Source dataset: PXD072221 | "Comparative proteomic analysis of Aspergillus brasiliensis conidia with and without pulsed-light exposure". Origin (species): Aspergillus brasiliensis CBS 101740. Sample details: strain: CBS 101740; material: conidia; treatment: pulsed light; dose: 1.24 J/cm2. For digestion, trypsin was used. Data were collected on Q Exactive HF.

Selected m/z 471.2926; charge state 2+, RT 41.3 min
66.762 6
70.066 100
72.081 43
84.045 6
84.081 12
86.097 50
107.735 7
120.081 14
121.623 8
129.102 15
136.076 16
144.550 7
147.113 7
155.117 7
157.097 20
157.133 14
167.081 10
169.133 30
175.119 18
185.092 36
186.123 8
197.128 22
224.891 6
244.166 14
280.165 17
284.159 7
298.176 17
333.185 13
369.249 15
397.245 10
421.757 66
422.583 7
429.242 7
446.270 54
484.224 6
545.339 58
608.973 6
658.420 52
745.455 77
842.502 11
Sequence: VPSLVISAR
Certainty: 0.99
Alternative assignments: none
Elemental formula: C42H76N12O12 | Calculated monoisotopic mass: 940.5706 Da | Share of listed intensity explained: 82% | Bonds covered: 7 of 8 | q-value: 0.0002 | From protein: FAD-binding PCMH-type domain-containing protein (ASPBRDRAFT_46593, A0A1L9U9V7) | Order not shown by the fragments: S7-A8
Annotation:
70.066,immonium P
745.455,y7
421.757,y8++
545.339,y5
446.270,y4
658.420,y6
86.097,immonium L/I
72.081,immonium V
185.092,int(PS)
169.133,a2
197.128,b2
157.097,int(PS-CO)
175.119,y1
298.176,int(PSL)
280.165,int(PSL-H2O)
369.249,a4
333.185,y3
842.502,y8
397.245,b4
167.081,int(PS-H2O)
284.159,b3
429.242,y4-NH3